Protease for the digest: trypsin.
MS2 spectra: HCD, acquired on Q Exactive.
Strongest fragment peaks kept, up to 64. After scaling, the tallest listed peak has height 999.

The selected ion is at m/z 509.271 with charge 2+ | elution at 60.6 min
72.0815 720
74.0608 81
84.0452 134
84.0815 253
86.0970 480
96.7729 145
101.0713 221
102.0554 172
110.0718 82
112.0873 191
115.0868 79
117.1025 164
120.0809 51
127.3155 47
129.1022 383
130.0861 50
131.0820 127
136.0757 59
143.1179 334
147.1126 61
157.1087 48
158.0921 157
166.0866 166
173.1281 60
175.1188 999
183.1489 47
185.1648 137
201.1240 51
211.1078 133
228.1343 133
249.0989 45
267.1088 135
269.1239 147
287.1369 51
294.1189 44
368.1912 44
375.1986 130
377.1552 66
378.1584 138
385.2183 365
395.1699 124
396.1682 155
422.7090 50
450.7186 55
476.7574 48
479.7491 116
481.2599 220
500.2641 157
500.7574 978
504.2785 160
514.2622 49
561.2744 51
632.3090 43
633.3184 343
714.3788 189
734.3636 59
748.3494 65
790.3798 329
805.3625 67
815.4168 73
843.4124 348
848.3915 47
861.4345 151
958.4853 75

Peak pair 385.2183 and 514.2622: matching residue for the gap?
The gap equals 129.0439 and corresponds to glutamate (E), which has a residue mass of 129.0426.

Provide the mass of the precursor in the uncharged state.
It is 1016.527 Da, since (m/z − 1.00728) × 2 gives that value.

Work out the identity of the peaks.
y1 +R at 175.1188; y4 +SLE at 504.2785; y5 +E at 633.3184; y6 +D at 748.3494; y7 +L at 861.4345; b3 +RLD at 385.2183; b4 +E at 514.2622; b6 +SL at 714.3788; b7 +E at 843.4124; y1-H2O at 157.1087; y1-NH3 at 158.0921; y2-NH3 at 287.1369; y7-NH3 2+ at 422.7090; b3-NH3 at 368.1912; p-H2O 2+ at 500.2641; p-NH3 2+ at 500.7574; int(SL-CO) at 173.1281; int(SL) at 201.1240; E-H2O immonium at 84.0452; L/I immonium at 86.0970; E immonium at 102.0554; R-NH3 immonium at 112.0873

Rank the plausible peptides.
1. RLDESLER, 0.99

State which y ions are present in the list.
y1, y4, y5, y6 and y7.

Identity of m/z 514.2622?
Ion b4 is the peak at m/z 514.2622: the first 4 residues (RLDE), charge 1+.